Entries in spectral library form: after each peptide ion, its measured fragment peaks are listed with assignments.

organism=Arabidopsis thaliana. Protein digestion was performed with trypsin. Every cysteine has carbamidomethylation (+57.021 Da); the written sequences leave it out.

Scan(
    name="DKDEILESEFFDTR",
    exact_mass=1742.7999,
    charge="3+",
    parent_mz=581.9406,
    peak_list={147.113: 21, 159.092: 20, 167.280: 12, 173.129: 19, 175.120: (29, "y1"), 187.108: 23, 199.073: (13, "internal ES-H2O"), 199.181: 25, 213.088: 16, 217.082: (23, "internal ES"), 276.168: (85, "y2"), 391.191: (16, "y3"), 475.242: 22, 507.112: 18, 507.619: 79, 514.193: 21, 522.627: 100, 537.632: 70, 538.267: (64, "y4"), 548.769: 16, 573.291: (28, "a5"), 597.633: 17, 601.286: (47, "b5"), 601.387: 19, 685.335: (81, "y5"), 714.363: (28, "b6"), 814.381: (26, "y6"), 848.425: 22, 901.405: (40, "y7"), 903.505: 16, 949.478: 31, 1030.450: (26, "y8")}
)
Probability correct: 0.99

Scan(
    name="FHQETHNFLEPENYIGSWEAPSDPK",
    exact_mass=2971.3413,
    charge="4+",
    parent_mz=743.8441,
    peak_list={159.091: (61, "W immonium"), 175.118: 32, 185.091: (13, "internal PS"), 187.088: 17, 201.122: 13, 216.099: 13, 227.102: (16, "internal EP"), 244.164: (100, "y2"), 269.246: 12, 270.143: 14, 285.132: (32, "b2"), 288.081: 27, 300.115: (15, "internal PSD"), 312.188: 16, 341.143: (78, "internal PEN"), 344.146: 19, 371.152: (22, "internal APSD"), 405.213: 18, 415.180: 34, 502.274: 21, 504.207: (18, "internal PENY"), 514.250: 27, 521.224: (18, "b8^2"), 531.209: 15, 543.273: (62, "y5"), 560.500: 13, 596.598: 20, 600.643: 19, 614.311: (43, "y6"), 642.292: (50, "b10^2"), 649.335: 42, 690.815: (17, "b11^2"), 716.383: 26, 726.372: 34, 755.840: 25, 762.430: 34, 812.356: (62, "b13^2"), 875.505: 49, 893.887: (42, "b14^2"), 894.386: (55, "b7"), 974.569: 55, 977.497: 34, 979.490: 16, 1022.458: (19, "b17^2"), 1073.483: (82, "y10"), 1154.530: (23, "b9"), 1283.565: (71, "b10"), 1557.418: 15}
)
Probability correct: 0.99

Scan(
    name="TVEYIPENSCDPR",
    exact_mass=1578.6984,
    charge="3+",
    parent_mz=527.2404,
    peak_list={147.112: 6, 157.133: 6, 170.060: 3, 173.128: (37, "a2"), 175.119: (10, "y1"), 185.128: 6, 199.107: (4, "internal PE-CO"), 201.123: (18, "b2"), 215.139: 6, 227.102: (8, "internal PE"), 243.133: 13, 246.090: 4, 255.144: (3, "y2-NH3"), 260.197: 3, 265.118: (10, "internal EY-CO"), 272.171: (100, "y2"), 280.560: 3, 293.113: (14, "internal EY"), 312.156: (2, "b3-H2O"), 314.171: 16, 317.128: 2, 321.190: 4, 330.165: (19, "b3"), 341.145: (7, "internal PEN"), 385.244: 4, 413.238: 2, 428.175: (3, "internal PENS"), 465.233: (6, "a4"), 475.217: (3, "b4-H2O"), 479.191: (3, "y8-NH3^2"), 487.703: (6, "y8^2"), 493.228: (18, "b4"), 505.207: 2, 519.742: 8, 521.269: 3, 547.229: (7, "y4"), 576.282: 15, 588.300: (5, "b5-H2O"), 606.311: (6, "b5"), 629.335: 2, 633.307: 4, 634.260: (10, "y5"), 636.323: 2, 641.371: 45, 663.308: 6, 685.222: 4, 686.209: 7, 698.825: 20, 703.232: (13, "internal PENSCD"), 731.280: (3, "y6-NH3"), 734.343: 9, 736.365: 4, 740.438: 3, 748.302: (17, "y6"), 811.475: 16, 860.318: (3, "y7-NH3"), 877.344: (4, "y7"), 922.403: 3, 940.522: 3, 956.389: (4, "y8-H2O"), 957.371: (8, "y8-NH3"), 974.395: (14, "y8"), 1038.472: 6, 1151.543: 4}
)
Probability correct: 0.99

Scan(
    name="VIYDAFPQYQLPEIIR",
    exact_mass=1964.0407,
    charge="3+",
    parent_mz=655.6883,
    peak_list={159.091: 11, 167.092: 9, 169.133: 12, 175.118: (24, "y1"), 181.096: 6, 185.164: (37, "a2"), 187.089: 7, 197.127: 7, 199.180: 7, 201.123: 8, 213.159: (16, "b2"), 215.138: 6, 226.118: (27, "internal PQ"), 238.118: 5, 256.129: 7, 256.201: 9, 263.139: 10, 273.144: 8, 279.097: (11, "internal YD"), 292.129: (13, "internal QY"), 305.062: 5, 314.194: (21, "y5^2"), 325.151: 5, 350.134: (21, "internal YDA"), 355.197: 7, 371.157: 12, 389.181: (8, "internal PQY"), 401.286: (9, "y3"), 406.208: 6, 424.219: 11, 452.213: 8, 469.206: 5, 470.227: 13, 517.241: (14, "internal PQYQ"), 530.331: (11, "y4"), 562.290: (7, "b5"), 562.794: 8, 596.272: 7, 610.279: 7, 611.310: 5, 614.292: 5, 620.343: (6, "y10-NH3^2"), 627.383: (100, "y5"), 628.853: (18, "y10^2"), 637.310: 8, 638.297: 7, 639.283: 5, 646.325: 5, 646.843: 7, 664.327: 5, 689.366: 8, 709.360: (10, "b6"), 740.467: (31, "y6"), 823.431: 5, 824.414: 8, 825.429: 16, 868.523: (33, "y7"), 869.540: 5, 934.471: (8, "b8"), 1026.532: 7, 1031.589: (27, "y8"), 1195.582: 11, 1196.573: 11, 1256.703: (24, "y10")}
)
Probability correct: 0.99

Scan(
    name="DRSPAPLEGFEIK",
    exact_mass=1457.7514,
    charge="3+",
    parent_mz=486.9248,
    peak_list={147.058: 4, 147.112: (7, "y1"), 159.090: 5, 173.127: 6, 175.118: 13, 183.148: (11, "internal PL-CO"), 185.128: 3, 186.087: 6, 199.180: 4, 201.122: 9, 205.096: (4, "internal GF"), 207.112: 4, 211.143: (6, "internal PL"), 214.615: 21, 218.095: 42, 227.175: 3, 228.614: (3, "b4^2"), 229.117: 7, 242.186: (5, "y2-H2O"), 246.090: 24, 260.196: (13, "y2"), 274.188: 3, 288.203: 4, 301.115: 3, 312.657: (14, "b6^2"), 316.130: (2, "internal EGF-H2O"), 331.174: (3, "a3"), 334.140: (8, "internal EGF"), 340.188: (5, "internal PLE"), 353.107: 3, 355.201: 4, 359.169: (15, "b3"), 370.134: 7, 371.231: (4, "y3-H2O"), 387.271: 6, 388.146: 3, 389.241: (4, "y3"), 463.182: (7, "internal EGFE"), 465.241: 4, 466.757: (18, "y8^2"), 474.202: 4, 499.261: (22, "a5"), 500.354: 17, 527.255: (100, "b5"), 536.307: (4, "y4"), 564.293: 2, 576.267: 2, 593.327: (18, "y5"), 615.381: 27, 625.308: 4, 629.826: 3, 673.316: (4, "internal PLEGFE"), 704.362: (6, "y6-H2O"), 709.393: (4, "a7"), 722.370: (31, "y6"), 728.464: 46, 732.394: 4, 737.393: (10, "b7"), 789.418: 4, 799.499: 23, 835.452: (16, "y7"), 859.459: 3, 869.503: 4, 932.500: (10, "y8")}
)
Probability correct: 0.99

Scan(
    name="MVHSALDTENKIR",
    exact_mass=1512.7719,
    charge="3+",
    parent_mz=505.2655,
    peak_list={158.099: 9, 159.076: (5, "internal SA"), 175.119: (25, "y1"), 203.102: 5, 203.121: (52, "a2"), 225.098: (18, "internal HS"), 231.116: (9, "b2"), 234.144: 5, 237.136: (8, "internal VH"), 257.161: (5, "y4-NH3^2"), 265.674: (20, "y4^2"), 288.203: (17, "y2"), 321.192: (6, "y5-H2O^2"), 368.177: (18, "b3"), 371.714: (5, "y6-H2O^2"), 380.720: (54, "y6^2"), 409.219: (7, "internal HSAL"), 416.299: (14, "y3"), 416.885: 5, 418.997: 6, 422.560: 20, 422.891: 22, 428.563: (100, "y11^3"), 438.232: (5, "y7^2"), 448.230: 5, 456.922: 7, 461.584: (10, "y12^3"), 472.919: 6, 473.255: 6, 482.927: 11, 492.930: 12, 493.919: 6, 494.777: (10, "y8^2"), 498.935: 11, 499.266: (13, "p-H2O^3"), 499.597: (22, "p-NH3^3"), 508.232: (9, "b5-H2O"), 513.317: (6, "y4-NH3"), 514.346: 10, 524.246: 20, 526.247: (6, "b5"), 530.341: (51, "y4"), 530.797: 7, 564.803: (5, "y10-H2O^2"), 573.349: 5, 573.811: (52, "y10^2"), 614.313: 8, 623.316: 9, 624.335: 5, 625.301: 5, 633.335: (30, "y11-H2O^2"), 639.327: (9, "b6"), 642.341: (76, "y11^2"), 656.349: 10, 659.386: (20, "y5"), 670.342: (7, "b12^2"), 691.871: (8, "y12^2"), 754.354: (25, "b7"), 760.434: (23, "y6"), 855.408: (6, "b8"), 875.460: (21, "y7"), 988.543: (12, "y8"), 1059.589: (12, "y9"), 1146.613: (15, "y10")}
)
Probability correct: 0.99